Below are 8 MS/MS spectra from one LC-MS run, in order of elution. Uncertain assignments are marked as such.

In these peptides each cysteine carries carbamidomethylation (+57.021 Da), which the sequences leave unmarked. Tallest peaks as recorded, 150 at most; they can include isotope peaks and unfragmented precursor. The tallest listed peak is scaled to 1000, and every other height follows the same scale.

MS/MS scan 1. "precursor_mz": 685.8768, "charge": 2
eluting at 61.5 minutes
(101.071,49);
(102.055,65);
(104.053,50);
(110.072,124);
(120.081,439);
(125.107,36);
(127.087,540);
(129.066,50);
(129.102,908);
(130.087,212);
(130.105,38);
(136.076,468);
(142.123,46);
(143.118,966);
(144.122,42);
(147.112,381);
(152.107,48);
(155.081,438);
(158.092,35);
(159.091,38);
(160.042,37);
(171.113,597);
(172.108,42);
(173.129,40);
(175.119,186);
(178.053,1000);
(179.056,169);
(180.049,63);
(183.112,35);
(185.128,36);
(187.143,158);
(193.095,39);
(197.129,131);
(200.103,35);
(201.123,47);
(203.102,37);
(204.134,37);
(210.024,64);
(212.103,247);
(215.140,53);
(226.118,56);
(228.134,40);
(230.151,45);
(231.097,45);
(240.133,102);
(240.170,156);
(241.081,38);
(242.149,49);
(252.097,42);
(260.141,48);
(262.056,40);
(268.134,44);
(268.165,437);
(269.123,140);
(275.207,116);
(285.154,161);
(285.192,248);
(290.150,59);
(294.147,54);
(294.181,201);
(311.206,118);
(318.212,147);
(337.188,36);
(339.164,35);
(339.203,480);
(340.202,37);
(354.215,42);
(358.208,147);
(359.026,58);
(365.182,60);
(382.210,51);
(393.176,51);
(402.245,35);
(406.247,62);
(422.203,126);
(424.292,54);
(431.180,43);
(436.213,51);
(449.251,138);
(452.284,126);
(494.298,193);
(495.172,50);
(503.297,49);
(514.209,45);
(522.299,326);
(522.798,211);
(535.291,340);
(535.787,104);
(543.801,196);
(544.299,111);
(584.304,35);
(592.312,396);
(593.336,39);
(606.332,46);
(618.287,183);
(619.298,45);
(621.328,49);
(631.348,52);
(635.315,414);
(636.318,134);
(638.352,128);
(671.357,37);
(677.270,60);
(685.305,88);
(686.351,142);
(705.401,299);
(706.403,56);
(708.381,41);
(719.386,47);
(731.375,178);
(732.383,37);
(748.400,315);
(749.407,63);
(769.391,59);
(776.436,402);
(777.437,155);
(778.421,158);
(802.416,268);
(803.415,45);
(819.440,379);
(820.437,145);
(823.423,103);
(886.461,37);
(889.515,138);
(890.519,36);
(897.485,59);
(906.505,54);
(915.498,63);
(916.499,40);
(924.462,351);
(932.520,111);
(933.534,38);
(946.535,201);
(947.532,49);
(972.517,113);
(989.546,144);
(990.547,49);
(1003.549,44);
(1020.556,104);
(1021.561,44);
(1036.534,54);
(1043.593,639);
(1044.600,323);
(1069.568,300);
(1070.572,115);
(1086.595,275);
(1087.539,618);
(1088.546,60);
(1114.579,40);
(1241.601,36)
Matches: {"GLNPGLAIGEMK[Carbamyl]K": "good"}
PTMs: carbamylation on K12
Mass error: +0.2 ppm
Bonds covered: 10 of 12
Interpreted peaks: a2+ at 143.118 | y1-H2O+ at 129.102 | b2+ at 171.113 | internal PGLA at 339.203 | internal PGL at 268.165 | y5+ at 635.315 | b9-NH3+ at 776.436 | y11-NH3++ at 592.312 | y1+ at 147.112 | y7+ at 819.440 | b6-NH3+ at 535.291 | y6+ at 748.400 | y10-NH3+ at 1069.568 | y10+ at 1086.595 | y7-NH3+ at 802.416 | y1-NH3+ at 130.087 | y10++ at 543.801 | y5-NH3+ at 618.287 | y6-NH3+ at 731.375 | b3+ at 285.154 | b9-NH3+ iso1 at 777.437 | y2+ at 318.212 | y7+ iso1 at 820.437 | y9+ at 989.546 | internal NPG at 269.123 | y3+ at 449.251 | y5+ iso1 at 636.318 | internal PGLAI at 452.284 | b5-NH3+ at 422.203 | y10-NH3+ iso1 at 1070.572 | y9-NH3+ at 972.517 | y8+ at 932.520 | y10++ iso1 at 544.299 | imm E at 102.055 | y6+ iso1 at 749.407 | y8-NH3+ at 915.498 | b4-NH3+ at 365.182 | b4+ at 382.210 | imm M at 104.053 | y9+ iso1 at 990.547 | internal GLA at 242.149 | y7-NH3+ iso1 at 803.415 | a4+ at 354.215 | a2+ iso1 at 144.122 | y8-NH3+ iso1 at 916.499 | y1-H2O+ iso1 at 130.105 | y6-NH3+ iso1 at 732.383 | internal PGLA iso1 at 340.202

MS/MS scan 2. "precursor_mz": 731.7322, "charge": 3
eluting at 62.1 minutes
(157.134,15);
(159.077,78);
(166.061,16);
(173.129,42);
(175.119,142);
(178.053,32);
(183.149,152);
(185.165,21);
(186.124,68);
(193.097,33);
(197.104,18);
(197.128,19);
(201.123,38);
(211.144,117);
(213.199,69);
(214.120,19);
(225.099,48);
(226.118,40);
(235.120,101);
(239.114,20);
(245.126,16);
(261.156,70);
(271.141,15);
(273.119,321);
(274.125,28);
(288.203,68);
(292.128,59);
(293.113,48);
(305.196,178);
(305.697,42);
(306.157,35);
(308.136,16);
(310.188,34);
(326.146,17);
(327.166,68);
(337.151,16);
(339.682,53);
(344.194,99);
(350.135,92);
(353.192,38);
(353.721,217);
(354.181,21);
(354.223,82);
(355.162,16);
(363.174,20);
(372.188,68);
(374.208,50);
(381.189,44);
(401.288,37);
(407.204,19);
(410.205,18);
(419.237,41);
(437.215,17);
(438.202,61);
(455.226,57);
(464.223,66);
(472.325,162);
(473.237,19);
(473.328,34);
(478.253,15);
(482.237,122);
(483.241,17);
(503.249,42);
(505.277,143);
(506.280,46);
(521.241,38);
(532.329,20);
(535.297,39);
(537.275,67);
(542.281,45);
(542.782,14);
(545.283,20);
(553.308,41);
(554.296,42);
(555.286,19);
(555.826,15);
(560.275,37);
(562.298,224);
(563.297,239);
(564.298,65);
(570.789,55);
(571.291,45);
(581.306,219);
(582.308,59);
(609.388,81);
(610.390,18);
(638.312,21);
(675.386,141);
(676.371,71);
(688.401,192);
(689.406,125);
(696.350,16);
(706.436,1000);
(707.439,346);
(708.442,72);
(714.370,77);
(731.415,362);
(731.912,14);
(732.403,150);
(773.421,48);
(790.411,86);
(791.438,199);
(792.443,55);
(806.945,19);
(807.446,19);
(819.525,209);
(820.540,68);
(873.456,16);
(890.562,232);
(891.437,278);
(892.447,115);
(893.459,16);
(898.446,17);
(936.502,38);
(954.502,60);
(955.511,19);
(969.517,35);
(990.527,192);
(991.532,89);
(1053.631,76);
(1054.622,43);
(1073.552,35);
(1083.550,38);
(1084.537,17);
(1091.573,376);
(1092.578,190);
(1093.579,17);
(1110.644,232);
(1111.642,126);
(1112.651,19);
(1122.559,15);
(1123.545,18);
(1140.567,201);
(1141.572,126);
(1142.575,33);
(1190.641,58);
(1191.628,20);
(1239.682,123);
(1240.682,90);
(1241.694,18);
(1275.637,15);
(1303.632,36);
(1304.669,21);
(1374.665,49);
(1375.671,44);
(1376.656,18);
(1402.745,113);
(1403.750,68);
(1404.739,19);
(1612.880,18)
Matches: {"GVSHTVPIYEGYALPHAILR": "firm"}
PTMs: none
Mass error: +0.2 ppm
Bonds covered: 16 of 19
Interpreted peaks: y6+ at 706.436 | y6+ iso1 at 707.439 | b6-H2O+ at 563.297 | y10+ at 1110.644 | y8+ at 890.562 | b6+ at 581.306 | y6++ at 353.721 | y7+ at 819.525 | b11+ at 1140.567 | b8+ at 791.438 | y5++ at 305.196 | y4+ at 472.325 | internal PI-CO at 183.149 | y1+ at 175.119 | b11+ iso1 at 1141.572 | y10+ iso1 at 1111.642 | y11+ at 1239.682 | b5+ at 482.237 | internal PI at 211.144 | y12+ at 1402.745 | internal PH at 235.120 | internal YEG at 350.135 | y11+ iso1 at 1240.682 | y6++ iso1 at 354.223 | y5+ at 609.388 | y9+ at 1053.631 | y6+ iso2 at 708.442 | y2+ at 288.203 | y12+ iso1 at 1403.750 | b5-H2O+ at 464.223 | b6-H2O+ iso1 at 564.298 | b9+ at 954.502 | internal GYA at 292.128 | b6+ iso1 at 582.308 | b11++ at 570.789 | b8+ iso1 at 792.443 | b7++ at 339.682 | internal PIY at 374.208 | b13+ at 1374.665 | internal YE at 293.113 | internal SH at 225.099 | b8-H2O+ at 773.421 | b11++ iso1 at 571.291 | b10++ at 542.281 | b4+ at 381.189 | b13+ iso1 at 1375.671 | y5++ iso1 at 305.697 | internal TV-CO at 173.129 | internal PIYE at 503.249 | a6+ at 553.308 | b3-H2O+ at 226.118 | b10+ at 1083.550 | a4+ at 353.192 | internal TV at 201.123 | b9-H2O+ at 936.502 | internal PIYEG at 560.275 | y3+ at 401.288 | b12+ at 1303.632 | internal PHA at 306.157 | y4+ iso1 at 473.328 | b11+ iso2 at 1142.575 | internal HT at 239.114 | internal PHAIL at 532.329 | b4-H2O+ at 363.174 | internal VP at 197.128 | y10+ iso2 at 1112.651 | y14++ iso1 at 807.446 | y14++ at 806.945 | b9+ iso1 at 955.511 | y11+ iso2 at 1241.694 | internal SH-CO at 197.104 | y14+ at 1612.880 | y5+ iso1 at 610.390 | b5+ iso1 at 483.241 | internal SHT at 326.146 | internal SHT-H2O at 308.136 | y10++ at 555.826 | a12+ at 1275.637 | b11-H2O+ at 1122.559 | b10++ iso1 at 542.782

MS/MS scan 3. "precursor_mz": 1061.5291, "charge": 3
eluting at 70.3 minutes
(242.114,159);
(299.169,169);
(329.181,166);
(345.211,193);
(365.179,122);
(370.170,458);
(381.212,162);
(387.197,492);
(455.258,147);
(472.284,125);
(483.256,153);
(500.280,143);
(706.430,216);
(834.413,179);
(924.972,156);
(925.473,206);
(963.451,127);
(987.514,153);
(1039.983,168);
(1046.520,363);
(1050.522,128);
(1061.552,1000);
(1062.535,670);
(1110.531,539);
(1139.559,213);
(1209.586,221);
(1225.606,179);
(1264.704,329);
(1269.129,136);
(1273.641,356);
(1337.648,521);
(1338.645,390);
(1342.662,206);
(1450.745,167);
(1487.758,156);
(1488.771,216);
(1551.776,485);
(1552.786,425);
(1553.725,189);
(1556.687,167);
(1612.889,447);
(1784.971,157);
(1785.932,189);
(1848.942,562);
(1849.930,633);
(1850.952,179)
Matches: {"K[Carbamyl]SQIFSTAADNQPTVTIQVFEGERPM[Oxidation]TK": "speculative", "[Carbamyl]-KSQIFSTAADNQPTVTIQVFEGERPM[Oxidation]TK": "speculative"}
Interpreted peaks (best match): y16+ iso1 at 1849.930 | y16+ at 1848.942 | y9+ at 1110.531 | y11+ at 1337.648 | b3+ at 387.197 | y13+ at 1551.776 | b3-NH3+ at 370.170 | y13+ iso1 at 1552.786 | y11+ iso1 at 1338.645 | y9-CH4SO+ at 1046.520 | y11-CH4SO+ at 1273.641 | y10+ at 1209.586 | y16++ iso1 at 925.473 | y7+ at 834.413 | y12+ at 1450.745 | internal SQI at 329.181 | b2-NH3+ at 242.114 | y16++ at 924.972 | b4-NH3+ at 483.256 | b4+ at 500.280 | y8+ at 963.451 | a4+ at 472.284

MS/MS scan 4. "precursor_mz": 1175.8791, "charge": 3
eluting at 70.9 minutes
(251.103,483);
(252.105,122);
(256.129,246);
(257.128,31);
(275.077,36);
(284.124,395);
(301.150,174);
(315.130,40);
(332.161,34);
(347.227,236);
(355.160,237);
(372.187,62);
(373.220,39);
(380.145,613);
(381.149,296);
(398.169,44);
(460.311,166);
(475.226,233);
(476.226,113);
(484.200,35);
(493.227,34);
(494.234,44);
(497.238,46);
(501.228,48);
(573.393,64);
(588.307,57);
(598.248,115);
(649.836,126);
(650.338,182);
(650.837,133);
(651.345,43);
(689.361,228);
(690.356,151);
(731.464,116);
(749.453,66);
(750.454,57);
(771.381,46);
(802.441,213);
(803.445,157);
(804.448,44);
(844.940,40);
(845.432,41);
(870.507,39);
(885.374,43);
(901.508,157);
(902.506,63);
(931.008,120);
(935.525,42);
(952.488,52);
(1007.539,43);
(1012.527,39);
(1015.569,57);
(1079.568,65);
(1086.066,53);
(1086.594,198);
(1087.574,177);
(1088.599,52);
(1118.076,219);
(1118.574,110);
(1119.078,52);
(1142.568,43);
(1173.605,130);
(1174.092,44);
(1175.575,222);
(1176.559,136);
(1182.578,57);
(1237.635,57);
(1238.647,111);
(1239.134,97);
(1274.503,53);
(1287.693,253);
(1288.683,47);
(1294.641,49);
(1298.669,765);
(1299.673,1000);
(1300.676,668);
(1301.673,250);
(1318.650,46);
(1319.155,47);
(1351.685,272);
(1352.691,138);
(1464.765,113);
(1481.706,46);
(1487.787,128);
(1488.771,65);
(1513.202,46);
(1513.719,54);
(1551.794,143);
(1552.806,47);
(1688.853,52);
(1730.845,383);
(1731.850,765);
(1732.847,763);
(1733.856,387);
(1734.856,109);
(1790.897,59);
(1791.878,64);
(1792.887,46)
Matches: {"K[Carbamyl]EAENCDCLQGFQLTHSLGGGTGSGM[Oxidation]GTLLISK": "good"}
PTMs: carbamylation on K1 and oxidation on M26
Mass error: -5.1 ppm
Bonds covered: 18 of 32
Interpreted peaks: b2-NH3+ at 284.124 | y15+ at 1351.685 | b3-NH3+ at 355.160 | y3+ at 347.227 | y23++ at 1118.076 | b2+ at 301.150 | y4+ at 460.311 | y17+ at 1551.794 | y15+ iso1 at 1352.691 | y24-NH3++ at 1173.605 | y7+ at 731.464 | b5-NH3+ at 598.248 | y16+ at 1464.765 | y25++ at 1238.647 | y23++ iso1 at 1118.574 | y11+ at 1079.568 | y5+ at 573.393 | b3+ at 372.187 | y11-CH4SO+ at 1015.569 | y13+ at 1237.635 | y23-CH4SO++ at 1086.066 | y18+ at 1688.853 | y23++ iso2 at 1119.078 | y14+ at 1294.641 | b4+ at 501.228 | y26++ iso1 at 1319.155 | y17+ iso1 at 1552.806 | y29++ at 1513.202 | y26++ at 1318.650 | y9+ at 935.525 | internal AEN at 315.130 | y18++ at 844.940 | b4-NH3+ at 484.200

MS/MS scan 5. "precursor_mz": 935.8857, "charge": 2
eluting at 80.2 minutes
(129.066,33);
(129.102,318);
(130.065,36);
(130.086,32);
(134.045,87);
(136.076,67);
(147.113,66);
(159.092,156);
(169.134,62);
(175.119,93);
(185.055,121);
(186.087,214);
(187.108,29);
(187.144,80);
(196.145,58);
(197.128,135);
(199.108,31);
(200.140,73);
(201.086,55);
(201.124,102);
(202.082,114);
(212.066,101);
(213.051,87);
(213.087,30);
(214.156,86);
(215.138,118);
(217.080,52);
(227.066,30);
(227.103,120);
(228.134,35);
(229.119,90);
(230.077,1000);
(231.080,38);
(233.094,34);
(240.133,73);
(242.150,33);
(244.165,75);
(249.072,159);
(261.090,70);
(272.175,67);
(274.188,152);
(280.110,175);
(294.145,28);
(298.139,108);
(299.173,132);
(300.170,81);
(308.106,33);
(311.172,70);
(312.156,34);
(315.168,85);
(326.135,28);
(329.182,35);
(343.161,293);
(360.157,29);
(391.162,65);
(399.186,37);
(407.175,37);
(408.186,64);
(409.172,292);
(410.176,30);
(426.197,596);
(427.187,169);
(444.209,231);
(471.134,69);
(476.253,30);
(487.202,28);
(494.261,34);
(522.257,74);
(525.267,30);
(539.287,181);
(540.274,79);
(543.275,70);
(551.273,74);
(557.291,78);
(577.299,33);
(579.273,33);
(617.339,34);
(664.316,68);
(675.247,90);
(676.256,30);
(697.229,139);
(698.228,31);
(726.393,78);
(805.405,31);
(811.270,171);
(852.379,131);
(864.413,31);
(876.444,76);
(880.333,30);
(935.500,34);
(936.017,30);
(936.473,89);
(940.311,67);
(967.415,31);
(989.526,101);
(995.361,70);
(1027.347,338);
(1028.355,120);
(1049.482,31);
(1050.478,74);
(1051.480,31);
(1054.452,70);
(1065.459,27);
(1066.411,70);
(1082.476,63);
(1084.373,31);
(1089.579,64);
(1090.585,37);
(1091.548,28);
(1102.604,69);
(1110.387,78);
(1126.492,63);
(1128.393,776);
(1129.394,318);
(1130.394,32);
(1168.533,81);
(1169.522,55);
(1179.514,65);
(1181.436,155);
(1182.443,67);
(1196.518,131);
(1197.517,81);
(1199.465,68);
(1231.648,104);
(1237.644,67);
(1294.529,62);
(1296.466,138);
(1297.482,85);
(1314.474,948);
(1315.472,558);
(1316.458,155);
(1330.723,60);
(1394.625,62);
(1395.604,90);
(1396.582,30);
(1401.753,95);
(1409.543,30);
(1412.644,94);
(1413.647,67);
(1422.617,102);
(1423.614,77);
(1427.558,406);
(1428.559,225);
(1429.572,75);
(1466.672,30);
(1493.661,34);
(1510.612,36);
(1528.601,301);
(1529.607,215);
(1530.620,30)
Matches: {"DNLTLWTSENPEAEDD with a sodium ion in place of a proton (+21.982 Da); the site is not settled": "good"}
Interpreted peaks: b2+ at 230.077 | y11+ at 1314.474 | y10+ at 1128.393 | b4-H2O+ at 426.197 | y11+ iso1 at 1315.472 | y12+ at 1427.558 | y9+ at 1027.347 | y10+ iso1 at 1129.394 | y13+ at 1528.601 | b3+ at 343.161 | b4+ at 444.209 | y12+ iso1 at 1428.559 | y13+ iso1 at 1529.607 | b5-H2O+ at 539.287 | b4-NH3+ at 427.187 | y2+ at 249.072 | imm W at 159.092 | y11-H2O+ at 1296.466 | internal LT-H2O at 197.128 | b10+ at 1196.518 | internal PE at 227.103 | y9+ iso1 at 1028.355 | internal LT at 215.138 | a2+ at 202.082 | internal PEA at 298.139 | b12+ at 1422.617 | b2-H2O+ at 212.066 | y6+ at 675.247 | b2-NH3+ at 213.051 | y1+ at 134.045 | a3+ at 315.168 | b10+ iso1 at 1197.517 | internal LW at 300.170 | a10+ at 1168.533 | internal LT-CO at 187.144 | b5+ at 557.291 | y10-H2O+ at 1110.387 | b12+ iso1 at 1423.614 | y12+ iso2 at 1429.572 | internal NL-CO at 200.140 | internal NLT-H2O at 311.172 | internal LW-CO at 272.175 | y8+ at 940.311 | b9+ at 1082.476 | a12+ at 1394.625 | internal EA at 201.086 | b2+ iso1 at 231.080 | internal NLT at 329.182 | internal NL at 228.134 | b13+ at 1493.661 | y10+ iso2 at 1130.394 | internal PE-CO at 199.108 | y13+ iso2 at 1530.620 | y6+ iso1 at 676.256 | y12-H2O+ at 1409.543 | b3-NH3+ at 326.135 | b9-NH3+ at 1065.459

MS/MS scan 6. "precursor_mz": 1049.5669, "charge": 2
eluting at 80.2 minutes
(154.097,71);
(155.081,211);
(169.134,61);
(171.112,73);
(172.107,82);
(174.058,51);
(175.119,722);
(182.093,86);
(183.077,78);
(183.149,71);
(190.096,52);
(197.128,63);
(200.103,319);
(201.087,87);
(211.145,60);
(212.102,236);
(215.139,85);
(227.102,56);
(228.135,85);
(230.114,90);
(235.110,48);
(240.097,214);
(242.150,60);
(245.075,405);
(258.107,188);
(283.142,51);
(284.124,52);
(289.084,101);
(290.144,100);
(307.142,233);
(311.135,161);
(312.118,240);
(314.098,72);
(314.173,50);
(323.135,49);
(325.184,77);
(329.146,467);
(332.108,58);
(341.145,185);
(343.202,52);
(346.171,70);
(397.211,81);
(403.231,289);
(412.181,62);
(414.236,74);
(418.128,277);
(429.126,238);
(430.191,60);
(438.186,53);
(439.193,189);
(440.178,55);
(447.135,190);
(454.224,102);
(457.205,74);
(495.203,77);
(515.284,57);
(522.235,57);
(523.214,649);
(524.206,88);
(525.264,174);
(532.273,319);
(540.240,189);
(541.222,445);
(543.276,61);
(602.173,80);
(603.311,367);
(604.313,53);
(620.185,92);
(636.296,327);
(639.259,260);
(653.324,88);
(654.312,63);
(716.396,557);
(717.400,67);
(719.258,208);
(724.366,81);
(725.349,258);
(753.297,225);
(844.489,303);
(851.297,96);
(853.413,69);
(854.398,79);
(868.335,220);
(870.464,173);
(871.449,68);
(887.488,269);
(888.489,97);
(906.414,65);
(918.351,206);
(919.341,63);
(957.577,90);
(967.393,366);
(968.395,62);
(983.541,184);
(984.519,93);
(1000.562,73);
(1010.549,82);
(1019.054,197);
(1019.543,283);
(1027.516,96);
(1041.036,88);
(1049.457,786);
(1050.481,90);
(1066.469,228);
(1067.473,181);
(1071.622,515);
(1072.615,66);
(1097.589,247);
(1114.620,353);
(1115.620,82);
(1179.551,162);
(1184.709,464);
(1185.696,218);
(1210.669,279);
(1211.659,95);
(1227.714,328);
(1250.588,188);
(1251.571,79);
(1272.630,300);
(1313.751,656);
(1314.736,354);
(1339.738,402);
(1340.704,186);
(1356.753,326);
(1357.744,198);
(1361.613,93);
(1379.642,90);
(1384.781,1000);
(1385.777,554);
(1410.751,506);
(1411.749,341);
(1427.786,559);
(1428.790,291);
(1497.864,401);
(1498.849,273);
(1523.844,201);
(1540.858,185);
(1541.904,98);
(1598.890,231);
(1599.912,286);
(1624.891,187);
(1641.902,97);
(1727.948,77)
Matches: no reliable match

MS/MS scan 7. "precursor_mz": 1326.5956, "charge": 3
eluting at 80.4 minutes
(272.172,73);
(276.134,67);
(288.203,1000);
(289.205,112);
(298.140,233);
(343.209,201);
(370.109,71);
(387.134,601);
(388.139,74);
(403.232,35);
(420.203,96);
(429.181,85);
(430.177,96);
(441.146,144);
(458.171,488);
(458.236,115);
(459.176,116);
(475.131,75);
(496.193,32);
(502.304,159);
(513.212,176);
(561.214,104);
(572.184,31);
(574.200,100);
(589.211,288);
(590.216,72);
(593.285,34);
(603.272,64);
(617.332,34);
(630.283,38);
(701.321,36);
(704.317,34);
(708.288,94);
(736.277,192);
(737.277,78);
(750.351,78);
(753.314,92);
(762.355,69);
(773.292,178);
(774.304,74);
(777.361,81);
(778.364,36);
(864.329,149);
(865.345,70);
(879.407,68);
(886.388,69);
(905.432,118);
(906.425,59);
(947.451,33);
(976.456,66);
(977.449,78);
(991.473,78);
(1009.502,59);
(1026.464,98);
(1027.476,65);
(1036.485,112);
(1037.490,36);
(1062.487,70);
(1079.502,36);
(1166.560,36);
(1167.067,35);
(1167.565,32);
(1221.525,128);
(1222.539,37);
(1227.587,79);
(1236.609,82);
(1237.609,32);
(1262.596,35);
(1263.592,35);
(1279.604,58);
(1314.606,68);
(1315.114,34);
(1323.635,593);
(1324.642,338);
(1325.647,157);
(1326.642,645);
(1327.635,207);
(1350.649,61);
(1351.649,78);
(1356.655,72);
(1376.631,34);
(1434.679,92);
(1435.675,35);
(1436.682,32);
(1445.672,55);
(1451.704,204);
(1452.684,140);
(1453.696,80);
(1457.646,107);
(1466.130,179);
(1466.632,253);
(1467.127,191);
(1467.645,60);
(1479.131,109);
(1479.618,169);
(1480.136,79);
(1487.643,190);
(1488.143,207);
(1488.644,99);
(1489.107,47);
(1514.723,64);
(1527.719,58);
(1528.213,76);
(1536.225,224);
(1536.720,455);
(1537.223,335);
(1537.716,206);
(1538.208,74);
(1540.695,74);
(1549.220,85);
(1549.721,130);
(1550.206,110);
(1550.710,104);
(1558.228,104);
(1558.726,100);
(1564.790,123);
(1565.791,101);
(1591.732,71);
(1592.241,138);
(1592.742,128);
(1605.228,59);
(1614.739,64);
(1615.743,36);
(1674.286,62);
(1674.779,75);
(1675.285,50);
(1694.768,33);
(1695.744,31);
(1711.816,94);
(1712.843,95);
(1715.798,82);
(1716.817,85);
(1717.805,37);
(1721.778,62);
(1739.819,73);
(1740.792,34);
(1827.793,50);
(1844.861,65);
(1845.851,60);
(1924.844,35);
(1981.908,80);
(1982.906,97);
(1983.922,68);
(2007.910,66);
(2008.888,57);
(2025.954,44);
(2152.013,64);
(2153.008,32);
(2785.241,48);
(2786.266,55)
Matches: none found

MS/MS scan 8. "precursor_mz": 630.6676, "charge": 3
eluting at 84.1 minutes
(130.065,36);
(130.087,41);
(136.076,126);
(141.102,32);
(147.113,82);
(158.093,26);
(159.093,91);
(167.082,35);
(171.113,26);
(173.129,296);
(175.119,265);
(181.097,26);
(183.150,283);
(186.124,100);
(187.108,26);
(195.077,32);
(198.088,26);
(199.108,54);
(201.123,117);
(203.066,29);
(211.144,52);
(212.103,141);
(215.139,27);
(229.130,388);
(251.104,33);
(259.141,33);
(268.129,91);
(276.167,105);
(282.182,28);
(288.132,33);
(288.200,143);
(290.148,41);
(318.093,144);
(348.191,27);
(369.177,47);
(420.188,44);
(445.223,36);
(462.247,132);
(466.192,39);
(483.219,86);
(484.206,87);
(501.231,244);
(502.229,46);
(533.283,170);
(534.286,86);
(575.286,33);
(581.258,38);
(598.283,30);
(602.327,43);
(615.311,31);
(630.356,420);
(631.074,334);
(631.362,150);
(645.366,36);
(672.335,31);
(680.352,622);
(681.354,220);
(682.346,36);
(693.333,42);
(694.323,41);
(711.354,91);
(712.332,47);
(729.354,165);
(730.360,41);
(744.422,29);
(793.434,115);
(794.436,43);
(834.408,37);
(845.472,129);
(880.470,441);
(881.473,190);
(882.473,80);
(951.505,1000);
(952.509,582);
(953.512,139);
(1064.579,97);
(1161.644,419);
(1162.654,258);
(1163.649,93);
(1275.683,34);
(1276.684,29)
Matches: {"GK[Carbamyl]PTSTNPIASIFAWTR": "fair", "[Carbamyl]-GKPTSTNPIASIFAWTR": "speculative"}
Interpreted peaks (best match): y8+ at 951.505 | y5+ at 680.352 | y8+ iso1 at 952.509 | y7+ at 880.470 | y10+ at 1161.644 | b2+ at 229.130 | internal SI-CO at 173.129 | internal PI-CO at 183.150 | y1+ at 175.119 | y10+ iso1 at 1162.654 | internal PTSTN at 501.231 | y5+ iso1 at 681.354 | y7+ iso1 at 881.473 | y4+ at 533.283 | b7+ at 729.354 | b2-NH3+ at 212.103 | y8+ iso2 at 953.512 | y3+ at 462.247 | internal SI at 201.123 | y6+ at 793.434 | y2+ at 276.167 | y10+ iso2 at 1163.649 | imm W at 159.093 | y4+ iso1 at 534.286 | y7+ iso2 at 882.473 | internal PT at 199.108 | internal PI at 211.144 | b7-NH3+ at 712.332 | y6+ iso1 at 794.436 | b7+ iso1 at 730.360 | y3-NH3+ at 445.223 | y11+ at 1275.683 | y2-NH3+ at 259.141 | b6+ at 615.311 | b6-NH3+ at 598.283 | y11+ iso1 at 1276.684 | internal PIA at 282.182 | internal SIF at 348.191 | y1-NH3+ at 158.093 | internal PT-CO at 171.113 | internal PT-H2O at 181.097

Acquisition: The sample derives from Dreissena polymorpha. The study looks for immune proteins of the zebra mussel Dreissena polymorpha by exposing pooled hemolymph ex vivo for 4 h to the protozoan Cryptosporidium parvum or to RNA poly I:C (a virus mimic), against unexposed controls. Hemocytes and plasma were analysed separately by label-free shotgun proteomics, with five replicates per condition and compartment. Digestion enzyme: trypsin. MS instrument: Q Exactive HF.